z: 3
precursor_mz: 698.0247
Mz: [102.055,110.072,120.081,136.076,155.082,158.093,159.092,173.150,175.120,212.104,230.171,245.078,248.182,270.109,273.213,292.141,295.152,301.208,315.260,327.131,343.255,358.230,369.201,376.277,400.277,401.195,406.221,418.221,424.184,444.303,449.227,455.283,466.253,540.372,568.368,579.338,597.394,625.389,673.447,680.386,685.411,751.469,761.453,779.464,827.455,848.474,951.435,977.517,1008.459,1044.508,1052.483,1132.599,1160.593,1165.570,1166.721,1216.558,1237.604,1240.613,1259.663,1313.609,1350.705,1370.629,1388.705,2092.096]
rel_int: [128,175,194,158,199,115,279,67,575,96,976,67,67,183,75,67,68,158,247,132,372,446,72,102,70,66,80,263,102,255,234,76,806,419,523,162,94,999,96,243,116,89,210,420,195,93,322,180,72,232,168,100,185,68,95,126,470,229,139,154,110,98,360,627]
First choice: [TMT6plex]-AGPLGPGPGDGC[Carbamidomethyl]FTLPGHR (0.99)
Molecular formula: C89[13C]4H143N26[15N]O26S
Calculated mass: 2091.0523 Da
Precursor error: -0.0 ppm
Share of listed intensity explained: 61%
Backbone bonds with an ion: 15 of 18
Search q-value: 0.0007
Taxon: Homo sapiens
Neutral mass: 2091.052 Da
Order not fixed by the main ion series: G9-D10, G11-C12, G17-H18
Matched peaks:
immonium H: 110.072
immonium F: 120.081
int(GP): 155.082
y1-NH3: 158.093
y1: 175.120
int(GPG): 212.104
tag ion: 230.171
int(PGD): 270.109
a1: 273.213
int(PGH): 292.141
y2-NH3: 295.152
b1: 301.208
int(GPGD): 327.131
b2: 358.230
y3: 369.201
int(PGPGD): 424.184
y4-NH3: 449.227
b3: 455.283
y4: 466.253
a4: 540.372
b4: 568.368
y5: 579.338
a5: 597.394
b5: 625.389
y6: 680.386
a7: 751.469
b7-H2O: 761.453
b7: 779.464
y7: 827.455
y9: 1044.508
y11: 1216.558
y12: 1313.609
y13: 1370.629

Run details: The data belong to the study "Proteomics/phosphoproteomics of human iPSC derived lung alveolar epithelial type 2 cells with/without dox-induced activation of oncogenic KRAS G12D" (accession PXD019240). The sample comes from Homo sapiens. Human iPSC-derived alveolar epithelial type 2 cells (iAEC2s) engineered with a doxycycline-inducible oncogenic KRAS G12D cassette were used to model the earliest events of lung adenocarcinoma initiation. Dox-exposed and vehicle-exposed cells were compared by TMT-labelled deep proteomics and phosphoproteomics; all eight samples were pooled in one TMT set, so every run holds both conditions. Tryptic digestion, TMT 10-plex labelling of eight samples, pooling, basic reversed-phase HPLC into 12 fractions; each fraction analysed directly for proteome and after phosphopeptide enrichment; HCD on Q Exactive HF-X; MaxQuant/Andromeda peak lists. Recorded for this sample: strain: iPSC line with NKX2-1 GFP and SFTPC tdTomato reporters; material: iPSC-derived alveolar epithelial type 2 cells; genotype: doxycycline-inducible KRAS G12D in AAVS1; extract: whole proteome; tmt mix: doxycycline vs vehicle. Peptides were produced with trypsin as the protease. Spectrometer: Q Exactive HF-X. These are deconvoluted peaks, so an ion of higher charge, the precursor included, can appear at its 1+ m/z.